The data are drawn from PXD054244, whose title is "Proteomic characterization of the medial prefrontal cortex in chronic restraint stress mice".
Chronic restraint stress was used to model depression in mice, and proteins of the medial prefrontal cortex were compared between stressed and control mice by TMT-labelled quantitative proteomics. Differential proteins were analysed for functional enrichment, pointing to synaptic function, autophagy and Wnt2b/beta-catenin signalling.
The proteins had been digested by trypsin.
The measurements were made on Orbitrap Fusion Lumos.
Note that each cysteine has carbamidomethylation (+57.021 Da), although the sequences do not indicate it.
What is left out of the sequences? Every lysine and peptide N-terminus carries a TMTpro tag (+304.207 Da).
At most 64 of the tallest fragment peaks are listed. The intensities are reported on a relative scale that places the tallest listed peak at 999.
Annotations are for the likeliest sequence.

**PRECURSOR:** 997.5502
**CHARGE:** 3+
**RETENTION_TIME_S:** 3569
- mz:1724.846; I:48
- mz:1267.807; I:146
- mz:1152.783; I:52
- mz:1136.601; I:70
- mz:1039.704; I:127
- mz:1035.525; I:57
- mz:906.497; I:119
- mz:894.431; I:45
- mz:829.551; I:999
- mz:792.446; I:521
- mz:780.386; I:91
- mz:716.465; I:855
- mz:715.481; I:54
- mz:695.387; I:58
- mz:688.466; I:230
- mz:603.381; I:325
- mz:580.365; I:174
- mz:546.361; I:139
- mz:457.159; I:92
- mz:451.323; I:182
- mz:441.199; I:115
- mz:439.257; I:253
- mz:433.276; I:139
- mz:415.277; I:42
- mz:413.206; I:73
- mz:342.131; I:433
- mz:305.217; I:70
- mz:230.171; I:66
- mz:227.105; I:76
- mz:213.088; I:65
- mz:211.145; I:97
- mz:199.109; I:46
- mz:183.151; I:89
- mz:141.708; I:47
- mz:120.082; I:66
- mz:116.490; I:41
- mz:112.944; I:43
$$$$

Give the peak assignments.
{"F immonium": 120.082, "internal-IP-CO": 183.151, "internal-PE-CO": 199.109, "internal-IP": 211.145, "internal-DP": 213.088, "internal-PE": 227.105, "intact tag": 305.217, "internal-DPE": 342.131, "b1": 433.276, "internal-PLLD": 439.257, "internal-PEDV": 441.199, "y1": 451.323, "internal-DPED": 457.159, "b2": 546.361, "y2": 580.365, "b3": 603.381, "y3": 695.387, "b4": 716.465, "y4": 792.446, "b5": 829.551, "y5": 906.497, "y6": 1035.525, "b7": 1039.704, "b8": 1152.783, "b9": 1267.807}

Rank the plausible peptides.
QLGIIPLLDPEDVFTENPDEK
Estimated probability: 0.99
Competing matches: -

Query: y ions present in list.
y1, y2, y3, y4, y5 and y6.

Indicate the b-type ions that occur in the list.
b1, b2, b3, b4, b5, b7, b8 and b9.